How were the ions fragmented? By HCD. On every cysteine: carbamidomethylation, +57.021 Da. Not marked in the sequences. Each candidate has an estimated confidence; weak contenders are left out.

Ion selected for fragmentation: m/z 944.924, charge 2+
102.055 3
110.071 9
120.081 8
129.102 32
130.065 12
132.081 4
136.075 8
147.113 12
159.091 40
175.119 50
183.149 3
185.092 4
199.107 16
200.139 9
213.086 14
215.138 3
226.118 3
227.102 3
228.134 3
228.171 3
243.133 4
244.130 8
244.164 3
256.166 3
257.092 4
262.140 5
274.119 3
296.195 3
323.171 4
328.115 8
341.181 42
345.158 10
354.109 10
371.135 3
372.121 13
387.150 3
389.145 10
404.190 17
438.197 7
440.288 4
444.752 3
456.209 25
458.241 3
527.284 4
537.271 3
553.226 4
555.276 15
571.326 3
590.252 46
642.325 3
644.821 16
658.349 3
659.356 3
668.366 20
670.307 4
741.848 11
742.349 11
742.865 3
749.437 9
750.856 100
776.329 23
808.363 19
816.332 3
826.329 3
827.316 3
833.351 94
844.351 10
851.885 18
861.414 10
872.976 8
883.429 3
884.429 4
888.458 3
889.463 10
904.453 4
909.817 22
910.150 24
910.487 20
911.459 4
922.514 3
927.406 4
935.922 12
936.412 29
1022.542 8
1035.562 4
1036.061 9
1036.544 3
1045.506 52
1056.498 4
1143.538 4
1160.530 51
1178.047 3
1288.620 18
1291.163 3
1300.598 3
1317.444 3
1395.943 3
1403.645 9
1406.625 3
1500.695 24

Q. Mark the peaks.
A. 102.055 (immonium E); 159.091 (immonium W); 175.119 (y(1)); 185.092 (internal-DP-CO); 213.086 (internal-DP); 244.130 (internal-DK); 274.119 (b(2)); 328.115 (internal-DPD); 341.181 (internal-PDK); 371.135 (b(3)-H2O); 389.145 (b(3)); 404.190 (y(3)); 456.209 (internal-DPDK); 555.276 (internal-PDKDV); 590.252 (y(5)); 644.821 (y(11)++); 670.307 (b(12)-NH3++); 741.848 (y(13)-H2O++); 742.349 (y(13)-NH3++); 750.856 (y(13)++); 776.329 (y(6)); 808.363 (y(14)++); 816.332 (y(7)-NH3); 826.329 (b(7)-H2O); 827.316 (b(7)-NH3); 833.351 (y(7)); 844.351 (b(7)); 851.885 (y(15)++); 935.922 (parent-H2O++); 936.412 (parent-NH3++); 1045.506 (y(9)); 1056.498 (b(9)); 1160.530 (y(10)); 1288.620 (y(11)); 1403.645 (y(12)); 1500.695 (y(13))

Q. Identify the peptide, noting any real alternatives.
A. WSDPDKDVLGWGENDR (99%)

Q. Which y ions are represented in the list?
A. y1, y3, y5, y6, y7, y9, y10, y11, y12, y13, y14 and y15.

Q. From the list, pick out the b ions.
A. b2, b3, b7 and b9.

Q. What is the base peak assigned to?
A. The peak at m/z 750.856 is y(13)++: the last 13 residues (PDKDVLGWGENDR), charge 2+.

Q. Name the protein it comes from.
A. Serine/threonine-protein phosphatase PP1-gamma catalytic subunit (PPP1CC, P36873), residues 206 to 221.